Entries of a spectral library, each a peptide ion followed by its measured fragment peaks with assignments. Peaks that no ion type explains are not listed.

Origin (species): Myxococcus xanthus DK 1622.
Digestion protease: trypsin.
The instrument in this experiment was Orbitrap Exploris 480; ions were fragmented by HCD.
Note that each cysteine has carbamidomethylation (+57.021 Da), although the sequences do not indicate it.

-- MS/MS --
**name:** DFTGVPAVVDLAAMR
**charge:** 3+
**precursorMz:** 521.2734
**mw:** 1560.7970
m/z & Int. & assignment \\
263.1026 & 27 & b2 \\
268.1653 & 25 & internal VPA \\
364.1496 & 12 & b3 \\
377.1977 & 24 & y3 \\
421.1747 & 19 & b4 \\
431.2134 & 10 & y4-NH3 \\
448.2346 & 64 & y4 \\
482.2610 & 17 & internal PAVVD \\
502.2330 & 15 & b5-H2O \\
561.3177 & 48 & y5 \\
670.3198 & 17 & b7-H2O \\
676.3479 & 100 & y6 \\
769.3806 & 15 & b8-H2O \\
775.4177 & 56 & y7 \\
874.4780 & 29 & y8 \\
945.5269 & 18 & y9 \\
1042.5809 & 16 & y10 \\
Reliability: confident

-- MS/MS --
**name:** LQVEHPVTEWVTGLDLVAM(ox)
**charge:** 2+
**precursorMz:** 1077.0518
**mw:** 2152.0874
m/z & Int. & assignment \\
286.1391 & 10 & internal GLD \\
328.1878 & 9 & internal DLV \\
336.1588 & 33 & y3 \\
387.1873 & 54 & internal TGLD \\
399.2234 & 9 & internal GLDL \\
449.2449 & 13 & y4 \\
500.2755 & 9 & y5-CH4SO \\
607.3257 & 17 & b5 \\
610.3132 & 16 & b10++ \\
659.8422 & 16 & b11++ \\
701.3649 & 9 & b12-H2O++ \\
701.8643 & 11 & b12-NH3++ \\
710.3675 & 25 & b12++ \\
729.8737 & 31 & b13-H2O++ \\
738.8772 & 21 & b13++ \\
795.4201 & 20 & b14++ \\
803.4380 & 20 & b7 \\
835.4252 & 17 & y8 \\
843.9291 & 11 & b15-H2O++ \\
852.9336 & 100 & b15++ \\
900.4744 & 9 & b16-H2O++ \\
904.4946 & 10 & b8 \\
909.4764 & 34 & b16++ \\
1033.5386 & 27 & b9 \\
1219.6163 & 38 & b10 \\
1318.6798 & 97 & b11 \\
1401.7275 & 12 & b12-H2O \\
1419.7279 & 28 & b12 \\
1476.7526 & 13 & b13 \\
1589.8466 & 24 & b14 \\
1704.8809 & 35 & b15 \\
1817.9579 & 38 & b16 \\
1917.0145 & 50 & b17 \\
Reliability: confident